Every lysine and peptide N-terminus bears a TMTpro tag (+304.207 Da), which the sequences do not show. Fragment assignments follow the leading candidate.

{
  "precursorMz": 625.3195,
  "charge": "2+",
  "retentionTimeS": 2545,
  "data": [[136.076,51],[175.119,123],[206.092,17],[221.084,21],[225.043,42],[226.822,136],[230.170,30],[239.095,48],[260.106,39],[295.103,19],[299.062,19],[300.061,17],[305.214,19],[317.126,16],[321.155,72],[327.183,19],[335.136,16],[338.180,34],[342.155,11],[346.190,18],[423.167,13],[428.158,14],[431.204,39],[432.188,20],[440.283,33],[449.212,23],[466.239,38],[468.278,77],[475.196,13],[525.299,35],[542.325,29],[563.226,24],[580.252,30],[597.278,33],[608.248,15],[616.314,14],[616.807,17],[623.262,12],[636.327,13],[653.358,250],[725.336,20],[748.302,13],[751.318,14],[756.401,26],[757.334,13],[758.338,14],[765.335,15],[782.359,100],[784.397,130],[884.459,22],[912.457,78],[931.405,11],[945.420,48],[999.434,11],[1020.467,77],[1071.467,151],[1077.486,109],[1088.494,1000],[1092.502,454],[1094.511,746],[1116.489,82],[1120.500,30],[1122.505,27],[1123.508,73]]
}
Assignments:
653.358	b3
784.397	b4
175.119	y1
782.359	y6
912.457	b5
468.278	b1
321.155	y2-NH3
136.076	imm Y
466.239	y3
525.299	b2
338.180	y2
440.283	a1
597.278	y4
580.252	y4-NH3
756.401	a4
449.212	y3-NH3
884.459	a5
725.336	y5
305.214	tag ion
616.807	prec-NH3^2
317.126	internal GQM
765.335	y6-NH3
616.314	prec-H2O^2
423.167	internal MQY
636.327	b3-NH3
Shortlist:
- YGQMQYR 99%
Formula: C49[13C]7H85N13[15N]2O15S

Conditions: Protease used: trypsin. Instrument for these spectra: Orbitrap Fusion Lumos.